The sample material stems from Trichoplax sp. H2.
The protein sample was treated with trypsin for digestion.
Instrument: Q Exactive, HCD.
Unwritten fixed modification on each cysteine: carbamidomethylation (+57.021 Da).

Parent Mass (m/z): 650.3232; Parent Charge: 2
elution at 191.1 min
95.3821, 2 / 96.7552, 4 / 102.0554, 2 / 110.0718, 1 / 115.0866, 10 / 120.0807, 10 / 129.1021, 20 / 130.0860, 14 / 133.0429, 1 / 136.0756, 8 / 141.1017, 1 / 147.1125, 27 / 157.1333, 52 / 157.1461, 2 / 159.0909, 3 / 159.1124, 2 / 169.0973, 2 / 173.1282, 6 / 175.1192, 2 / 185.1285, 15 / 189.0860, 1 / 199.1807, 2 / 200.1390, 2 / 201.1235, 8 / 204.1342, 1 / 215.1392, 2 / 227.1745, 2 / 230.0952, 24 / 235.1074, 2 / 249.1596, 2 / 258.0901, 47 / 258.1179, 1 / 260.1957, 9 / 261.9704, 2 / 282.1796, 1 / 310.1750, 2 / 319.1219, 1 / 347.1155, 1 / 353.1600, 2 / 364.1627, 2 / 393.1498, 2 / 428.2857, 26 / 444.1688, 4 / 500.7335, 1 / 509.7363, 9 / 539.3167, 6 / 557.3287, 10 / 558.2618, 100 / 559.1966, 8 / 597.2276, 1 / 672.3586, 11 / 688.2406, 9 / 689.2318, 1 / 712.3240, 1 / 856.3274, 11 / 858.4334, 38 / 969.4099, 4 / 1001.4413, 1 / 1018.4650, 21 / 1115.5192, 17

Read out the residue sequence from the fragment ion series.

Precursor neutral mass is 1298.632 Da (m/z 650.3232, charge state 2+).

The y series is read from the C-terminus and starts from water plus a proton (19.018):
y1 147.1125: +128.0947 = K
y2 260.1957: +113.0832 = L/I
y4 428.2857: +168.0900 = a gap (could be A + P, in either order)
y5 557.3287: +129.0430 = E
y6 672.3586: +115.0299 = D
y7 858.4334: +186.0748 = W
y8 1018.4650: +160.0316 = C(+57.02)
y9 1115.5192: +97.0542 = P
Subtracting the last y ion from MH+: 184.12 = a gap (could be A + L/I, in either order)

b series read N-terminus first; origin at a proton (1.007):
b2 185.1285: +184.1212 = a gap (could be A + L/I, in either order)
b3 282.1796: +97.0511 = P
b 969.4099: +687.2303 = a gap (residues unknown)
Gap from the last b ion to MH+ - H2O: 312.22 = maybe R + R

From b 969.4099, y 428.2857 and the neutral mass: 97.05 = P
From b 969.4099, y 260.1957 and the neutral mass: 71.04 = A

From these steps alone: [184.1212 Da]PCWDEPALK. Read L as L or I.

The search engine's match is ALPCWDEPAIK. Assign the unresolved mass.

The gap of 184.1212 is AL, calculated 184.121.
Calculated mass 1298.633 Da; observed 1298.632 Da.

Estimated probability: 0.99
What each peak is: immonium E at 102.0554 | y1-H2O at 129.1021 | y1-NH3 at 130.0860 | immonium C(cam) at 133.0429 | int(PA-CO) at 141.1017 | y1 at 147.1125 | a2 at 157.1333 | immonium W at 159.0909 | int(PA) at 169.0973 | b2 at 185.1285 | int(PC-CO) at 230.0952 | int(PC) at 258.0901 | y2 at 260.1957 | b3 at 282.1796 | int(CW-CO) at 319.1219 | int(CW) at 347.1155 | y4 at 428.2857 | int(PCW) at 444.1688 | y8-H2O++ at 500.7335 | y8++ at 509.7363 | y5-H2O at 539.3167 | y5 at 557.3287 | y9++ at 558.2618 | int(PCWD) at 559.1966 | y6 at 672.3586 | int(PCWDE) at 688.2406 | y7 at 858.4334 | b8 at 969.4099 | y8-NH3 at 1001.4413 | y8 at 1018.4650 | y9 at 1115.5192